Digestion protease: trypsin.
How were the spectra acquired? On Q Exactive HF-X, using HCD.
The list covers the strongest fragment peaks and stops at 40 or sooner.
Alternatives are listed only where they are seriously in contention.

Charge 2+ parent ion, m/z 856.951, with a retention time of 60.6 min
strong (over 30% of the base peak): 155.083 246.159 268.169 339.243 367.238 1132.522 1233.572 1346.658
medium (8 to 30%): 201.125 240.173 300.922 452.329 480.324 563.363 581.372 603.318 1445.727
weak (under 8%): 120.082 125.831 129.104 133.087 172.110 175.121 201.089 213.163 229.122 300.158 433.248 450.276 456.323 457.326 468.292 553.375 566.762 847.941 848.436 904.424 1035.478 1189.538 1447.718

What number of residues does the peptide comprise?
Peptide length = 15 residues.

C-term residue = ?
Residue: arginine (R).

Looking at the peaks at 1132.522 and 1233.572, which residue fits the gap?
The step is 101.050; threonine (T) has residue mass 101.048 and matches it.

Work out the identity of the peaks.
b2	155.08
y1	175.12
int ID-CO	201.13
int IV	213.16
int ID	229.12
a3	240.17
y2	246.16
b3	268.17
int IDA	300.16
a4	339.24
b4	367.24
a5	452.33
b5	480.32
a6	553.38
b6-H2O	563.36
y9^2	566.76
b6	581.37
y5	603.32
precursor-H2O^2	847.94
precursor-NH3^2	848.44
y7	904.42
y8	1035.48
y9	1132.52
y10	1233.57
y11	1346.66
y12	1445.73

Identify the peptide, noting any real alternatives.
PGIVLTPMWDEIDAR (very high, 99%)

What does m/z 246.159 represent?
For m/z 246.159, the assignment is y2: the last 2 residues (AR), charge 1+.

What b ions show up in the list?
b2, b3, b4, b5 and b6.

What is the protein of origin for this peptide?
Glucose 1-dehydrogenase (KII88_06810, A0AB35FZU6, Leuconostoc gelidum), residues 184 to 198; number of other genes with the same peptide: 1.